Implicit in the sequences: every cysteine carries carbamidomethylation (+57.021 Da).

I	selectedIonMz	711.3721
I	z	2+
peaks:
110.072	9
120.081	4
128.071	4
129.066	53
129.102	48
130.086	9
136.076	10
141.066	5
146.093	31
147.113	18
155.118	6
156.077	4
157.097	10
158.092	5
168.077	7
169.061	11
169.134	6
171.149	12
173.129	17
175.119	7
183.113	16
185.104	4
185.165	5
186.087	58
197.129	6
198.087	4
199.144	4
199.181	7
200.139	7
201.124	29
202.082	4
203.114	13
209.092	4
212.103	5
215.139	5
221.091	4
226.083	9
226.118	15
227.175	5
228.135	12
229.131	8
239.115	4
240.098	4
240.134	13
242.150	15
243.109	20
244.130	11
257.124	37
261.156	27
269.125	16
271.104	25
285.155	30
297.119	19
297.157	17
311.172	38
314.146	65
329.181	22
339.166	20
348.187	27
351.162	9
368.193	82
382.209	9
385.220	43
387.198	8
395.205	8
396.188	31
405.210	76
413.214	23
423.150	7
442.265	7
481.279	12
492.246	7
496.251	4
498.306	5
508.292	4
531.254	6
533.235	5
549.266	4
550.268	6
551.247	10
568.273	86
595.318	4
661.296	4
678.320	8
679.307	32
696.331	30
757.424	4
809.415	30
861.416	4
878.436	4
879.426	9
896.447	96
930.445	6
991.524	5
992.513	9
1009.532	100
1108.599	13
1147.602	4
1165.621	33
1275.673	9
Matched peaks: 129.066 (b2) | 129.102 (y1-H2O) | 130.086 (y1-NH3) | 136.076 (immonium Y) | 147.113 (y1) | 157.097 (int(GV)) | 158.092 (int(GQ-CO)) | 173.129 (int(IS-CO)) | 183.113 (int(IS-H2O)) | 186.087 (int(GQ)) | 201.124 (int(IS)) | 202.082 (int(SN)) | 221.091 (int(YG)) | 229.131 (a3) | 239.115 (b3-H2O) | 240.098 (b3-NH3) | 242.150 (int(LQ)) | 243.109 (int(GQG)) | 244.130 (y2-NH3) | 257.124 (b3) | 261.156 (y2) | 285.155 (int(QGV)) | 297.119 (b4-NH3) | 311.172 (int(SLQ-H2O)) | 314.146 (b4) | 329.181 (int(SLQ)) | 348.187 (y3) | 385.220 (a5) | 387.198 (y4-H2O) | 395.205 (b5-H2O) | 396.188 (b5-NH3) | 405.210 (y4) | 413.214 (b5) | 442.265 (int(ISLQ)) | 492.246 (int(SLQY)) | 508.292 (b6-H2O) | 550.268 (y5-H2O) | 551.247 (y5-NH3) | 568.273 (y5) | 595.318 (b7-H2O) | 678.320 (y6-H2O) | 679.307 (y6-NH3) | 696.331 (y6) | 809.415 (y7) | 878.436 (y8-H2O) | 879.426 (y8-NH3) | 896.447 (y8) | 991.524 (y9-H2O) | 992.513 (y9-NH3) | 1009.532 (y9) | 1108.599 (y10) | 1147.602 (y11-H2O) | 1165.621 (y11) | 1275.673 (y12-H2O)
Peptide call: AGQGVISLQYGSNK
Confidence: 0.99
Formula: C61H100N18O21 | Calculated mass: 1420.7310 Da | Precursor neutral mass: 1420.730 Da | Order not shown by the fragments: A1-G2

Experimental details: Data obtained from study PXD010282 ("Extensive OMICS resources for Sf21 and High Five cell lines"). Organisms in this study: Spodoptera frugiperda and Trichoplusia ni. Experimental condition: strain: Sf21; material: cells; extract: tryptic peptides, high pH reversed-phase prefractionated; method: MaxQuant Andromeda peak list, HCD FTMS. enzyme=trypsin. Where isotope peaks gave a fragment's charge, it was converted to its singly charged m/z.